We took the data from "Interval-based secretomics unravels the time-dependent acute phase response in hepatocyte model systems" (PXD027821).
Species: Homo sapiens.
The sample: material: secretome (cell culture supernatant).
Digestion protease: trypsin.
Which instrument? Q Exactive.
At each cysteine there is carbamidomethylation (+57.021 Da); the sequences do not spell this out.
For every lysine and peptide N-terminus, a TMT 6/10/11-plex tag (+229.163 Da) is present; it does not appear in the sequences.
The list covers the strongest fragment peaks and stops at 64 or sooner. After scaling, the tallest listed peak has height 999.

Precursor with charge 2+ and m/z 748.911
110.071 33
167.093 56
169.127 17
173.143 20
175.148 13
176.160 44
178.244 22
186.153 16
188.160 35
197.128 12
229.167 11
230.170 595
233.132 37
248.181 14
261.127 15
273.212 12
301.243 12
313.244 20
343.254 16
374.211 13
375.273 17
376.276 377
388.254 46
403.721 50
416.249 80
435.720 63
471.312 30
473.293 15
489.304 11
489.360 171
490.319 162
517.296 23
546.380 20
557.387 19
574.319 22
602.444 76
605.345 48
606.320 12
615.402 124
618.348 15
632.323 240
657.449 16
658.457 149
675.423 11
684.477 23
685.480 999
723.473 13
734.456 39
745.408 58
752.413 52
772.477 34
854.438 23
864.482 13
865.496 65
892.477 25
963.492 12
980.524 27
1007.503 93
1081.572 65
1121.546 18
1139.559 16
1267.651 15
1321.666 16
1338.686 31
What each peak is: {"376.276": "y1 +K", "490.319": "y2 +N", "605.345": "y3 +D", "752.413": "y4 +F", "865.496": "y5 +L", "980.524": "y6 +D", "1081.572": "y7 +T", "416.249": "b1 +W", "517.296": "b2 +T", "632.323": "b3 +D", "745.408": "b4 +L", "892.477": "b5 +F", "1007.503": "b6 +D", "1121.546": "b7 +N", "473.293": "y2-NH3", "963.492": "y6-NH3", "388.254": "a1", "489.304": "a2", "864.482": "a5", "230.170": "whole tag"}
Peptide call: WTDLFDNK (prob. 0.99)
Calculated monoisotopic mass: 1495.8077 Da; Share of listed intensity explained: 46%; Bond coverage: 7 of 7; Protein match: Tripeptidyl-peptidase 2 (TPP2, P29144); Protein positions: 1173-1180; Taxon: Homo sapiens; Neutral mass: 1495.807 Da; Stretches of unproven order: none